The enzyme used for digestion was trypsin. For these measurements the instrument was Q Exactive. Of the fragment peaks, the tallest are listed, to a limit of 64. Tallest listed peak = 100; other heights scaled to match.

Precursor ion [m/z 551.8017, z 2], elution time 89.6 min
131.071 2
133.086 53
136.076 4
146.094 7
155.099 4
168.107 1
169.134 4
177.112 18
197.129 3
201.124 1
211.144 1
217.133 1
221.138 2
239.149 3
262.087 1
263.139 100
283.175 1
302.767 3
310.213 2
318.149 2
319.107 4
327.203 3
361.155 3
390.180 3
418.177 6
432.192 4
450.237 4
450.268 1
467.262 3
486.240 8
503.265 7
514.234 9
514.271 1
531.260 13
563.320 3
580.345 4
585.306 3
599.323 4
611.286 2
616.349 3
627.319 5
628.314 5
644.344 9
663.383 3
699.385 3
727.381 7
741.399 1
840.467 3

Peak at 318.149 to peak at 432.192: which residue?
A residue mass of 114.043, that of asparagine (N), matches the observed gap of 114.043.

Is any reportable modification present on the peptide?
Yes, the following: oxidation on M3.

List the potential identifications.
* LGM(+15.99)NVIPVPF (0.99)

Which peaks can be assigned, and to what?
169.134 (internal PV-CO); 197.129 (internal PV); 211.144 (internal IP); 262.087 (internal M(+15.99)N); 263.139 (y2+); 310.213 (internal VIP); 318.149 (b3+); 319.107 (internal GM(+15.99)N); 327.203 (internal NVI); 361.155 (internal M(+15.99)NV); 418.177 (internal GM(+15.99)NV); 432.192 (b4+); 467.262 (b5-CH4SO+); 503.265 (a5+); 514.234 (b5-NH3+); 531.260 (b5+); 580.345 (b6-CH4SO+); 616.349 (a6+); 627.319 (b6-NH3+); 644.344 (b6+); 741.399 (b7+); 840.467 (b8+)